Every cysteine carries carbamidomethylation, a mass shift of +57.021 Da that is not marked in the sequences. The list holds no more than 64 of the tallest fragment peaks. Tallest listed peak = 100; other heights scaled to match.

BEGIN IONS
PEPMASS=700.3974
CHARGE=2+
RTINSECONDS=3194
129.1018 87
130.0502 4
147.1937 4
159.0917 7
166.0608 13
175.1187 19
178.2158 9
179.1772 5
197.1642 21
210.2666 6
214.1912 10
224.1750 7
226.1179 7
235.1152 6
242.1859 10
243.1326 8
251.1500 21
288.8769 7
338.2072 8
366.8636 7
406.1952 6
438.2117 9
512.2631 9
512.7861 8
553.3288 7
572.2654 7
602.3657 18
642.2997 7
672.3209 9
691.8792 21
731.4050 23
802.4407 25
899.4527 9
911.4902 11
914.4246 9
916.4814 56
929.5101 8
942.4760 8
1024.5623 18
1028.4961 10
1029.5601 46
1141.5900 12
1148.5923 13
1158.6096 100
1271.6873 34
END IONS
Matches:
1. KIELNAETVNLR	99%
Modifications: none; Molecular formula: C60H106N18O20; Calculated mass: 1398.7831 Da; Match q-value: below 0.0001; Protein: Beta/gamma crystallin domain-containing protein 1 (CRYBG1, Q9Y4K1); Protein positions: 1924-1935
Peak annotations: 175.1187 (y1) | 214.1912 (a2) | 224.1750 (b2-H2O) | 242.1859 (b2) | 243.1326 (int IE) | 602.3657 (y5) | 691.8792 (precursor-NH3++) | 731.4050 (y6) | 802.4407 (y7) | 899.4527 (y8-NH3) | 916.4814 (y8) | 1029.5601 (y9) | 1141.5900 (y10-NH3) | 1158.6096 (y10) | 1271.6873 (y11)

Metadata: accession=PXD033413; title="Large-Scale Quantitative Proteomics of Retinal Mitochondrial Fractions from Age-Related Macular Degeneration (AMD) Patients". The material is from Homo sapiens. Sample conditions: material: retinal pigment epithelium, organelle-enriched fraction; clinical group: early AMD (Minnesota Grading System stage 2). The protease used was trypsin. Data were collected on Orbitrap Fusion Lumos.